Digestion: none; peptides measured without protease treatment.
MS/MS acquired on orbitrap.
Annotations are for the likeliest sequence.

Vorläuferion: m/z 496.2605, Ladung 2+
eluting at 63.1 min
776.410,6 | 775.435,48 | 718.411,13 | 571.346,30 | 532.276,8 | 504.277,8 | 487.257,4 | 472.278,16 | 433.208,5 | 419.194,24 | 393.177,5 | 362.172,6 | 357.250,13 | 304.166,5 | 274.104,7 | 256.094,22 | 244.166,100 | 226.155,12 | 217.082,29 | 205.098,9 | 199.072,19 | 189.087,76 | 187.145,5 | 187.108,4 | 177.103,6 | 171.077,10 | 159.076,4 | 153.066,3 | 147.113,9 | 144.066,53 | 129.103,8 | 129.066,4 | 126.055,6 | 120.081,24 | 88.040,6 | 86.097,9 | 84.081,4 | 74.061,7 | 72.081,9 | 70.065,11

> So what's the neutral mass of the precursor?
By the relation M = (m/z − 1.00728) × 2, M is 990.506 Da.

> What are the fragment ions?
147.113: y1 +K, 244.166: y2 +P, 357.250: y3 +I, 472.278: y4 +D, 571.346: y5 +V, 718.411: y6 +F, 775.435: y7 +G, 217.082: b2 +DT, 274.104: b3 +G, 129.103: y1-H2O, 226.155: y2-H2O, 199.072: b2-H2O, 256.094: b3-H2O, 88.040: a1, 189.087: a2, 487.257: precursor-H2O^2, 159.076: TG internal, 177.103: GF-CO internal, 205.098: GF internal, 304.166: GFV internal, 362.172: FVD internal, 419.194: GFVD internal, 70.065: immonium P, 72.081: immonium V, 74.061: immonium T, 84.081: immonium K-NH3, 86.097: immonium L/I, 120.081: immonium F

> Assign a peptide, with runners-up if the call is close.
DTGFVDIPK
Match confidence: firm, 99%

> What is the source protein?
Procathepsin L (CTSL, P07711), residues 222 to 230.